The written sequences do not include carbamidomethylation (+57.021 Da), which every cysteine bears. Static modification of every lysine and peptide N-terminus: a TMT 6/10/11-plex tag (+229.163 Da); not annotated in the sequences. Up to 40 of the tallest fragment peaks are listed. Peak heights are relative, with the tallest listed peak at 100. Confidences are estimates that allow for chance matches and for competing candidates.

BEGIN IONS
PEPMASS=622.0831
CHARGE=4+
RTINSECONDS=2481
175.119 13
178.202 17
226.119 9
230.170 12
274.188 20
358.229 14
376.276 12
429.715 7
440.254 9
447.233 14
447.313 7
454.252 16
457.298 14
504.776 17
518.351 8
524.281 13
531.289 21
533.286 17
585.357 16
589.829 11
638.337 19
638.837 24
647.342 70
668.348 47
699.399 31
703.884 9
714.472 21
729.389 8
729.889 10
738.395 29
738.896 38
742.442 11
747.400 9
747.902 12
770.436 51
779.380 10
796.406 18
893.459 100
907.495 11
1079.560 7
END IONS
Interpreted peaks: 175.119 y1, 226.119 int. PQ, 230.170 cleaved tag, 274.188 y2, 358.229 b1, 447.233 y7²⁺, 454.252 b6²⁺, 457.298 b2, 504.776 b7²⁺, 524.281 b8-H2O²⁺, 531.289 y4, 533.286 b8²⁺, 585.357 b3, 589.829 b9²⁺, 638.337 b10-H2O²⁺, 638.837 b10-H2O²⁺ iso1, 647.342 b10²⁺, 668.348 y5, 699.399 b4, 703.884 b11²⁺, 738.395 b12-H2O²⁺, 738.896 b12-H2O²⁺ iso1, 742.442 a5, 747.400 b12²⁺, 747.902 b12²⁺ iso1, 770.436 b5, 779.380 y6-NH3, 796.406 y6, 893.459 y7, 907.495 b6, 1079.560 y9
Candidate peptides:
  QVQNAHTGLDLSVPQHQEVR | 0.99
Formula: C103[13C]4H174N33[15N]O34
Theoretical neutral mass: 2484.3036 Da
Precursor mass error: -0.1 ppm
Share of listed intensity explained: 88%
Bond coverage: 18 of 19
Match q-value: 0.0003
From protein: HCLS1-binding protein 3 (Hs1bp3, Q3TC93)
Taxon: Mus musculus
Precursor neutral mass: 2484.303 Da
Order taken from the database: Q17-E18

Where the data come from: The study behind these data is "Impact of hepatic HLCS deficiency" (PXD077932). The sample originates from Mus musculus. The sample: run type: fraction series; material: liver; genotype: Hlcs floxed; time: 24 h fasted; tmt mix: eGFP-injected control and iCre-injected Hlcs liver knockout; fraction: 16. The digest was prepared with trypsin. The fragmentation method was HCD, and the measurements were made on Orbitrap Fusion Lumos.